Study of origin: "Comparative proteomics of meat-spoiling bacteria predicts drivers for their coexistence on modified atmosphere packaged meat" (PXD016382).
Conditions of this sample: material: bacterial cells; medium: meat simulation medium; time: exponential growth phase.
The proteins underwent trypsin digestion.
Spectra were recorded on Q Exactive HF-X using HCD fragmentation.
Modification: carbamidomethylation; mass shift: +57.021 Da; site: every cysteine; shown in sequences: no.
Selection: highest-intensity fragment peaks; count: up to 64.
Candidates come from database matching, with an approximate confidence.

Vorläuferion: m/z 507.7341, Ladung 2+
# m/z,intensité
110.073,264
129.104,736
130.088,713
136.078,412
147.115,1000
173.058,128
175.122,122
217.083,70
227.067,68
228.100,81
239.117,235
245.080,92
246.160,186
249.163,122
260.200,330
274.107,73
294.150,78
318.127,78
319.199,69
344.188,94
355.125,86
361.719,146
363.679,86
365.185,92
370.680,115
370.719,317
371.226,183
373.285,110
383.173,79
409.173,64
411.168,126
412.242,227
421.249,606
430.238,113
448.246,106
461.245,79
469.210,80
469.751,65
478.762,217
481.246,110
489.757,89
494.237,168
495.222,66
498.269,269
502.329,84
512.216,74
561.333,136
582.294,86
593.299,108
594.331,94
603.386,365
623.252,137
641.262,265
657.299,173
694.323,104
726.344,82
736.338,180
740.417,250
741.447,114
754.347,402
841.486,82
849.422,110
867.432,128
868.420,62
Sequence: EDLYEAM[Oxidation]K
Probability: 99%
Precursor mass error: +15.8 ppm | Protein match: Foldase protein PrsA (prsA, A0AAW9K647) | Organism: Carnobacterium maltaromaticum | Precursor neutral mass: 1013.454 Da | Order not shown by the fragments: E1-D2
Fragment assignments: y1-H2O = 129.104, y1-NH3 = 130.088, imm(Y) = 136.078, y1 = 147.115, a2 = 217.083, b2-H2O = 227.067, b2 = 245.080, y2 = 294.150, y3 = 365.185, y4-CH4SO = 430.238, y4 = 494.237, y5-CH4SO = 593.299, y5 = 657.299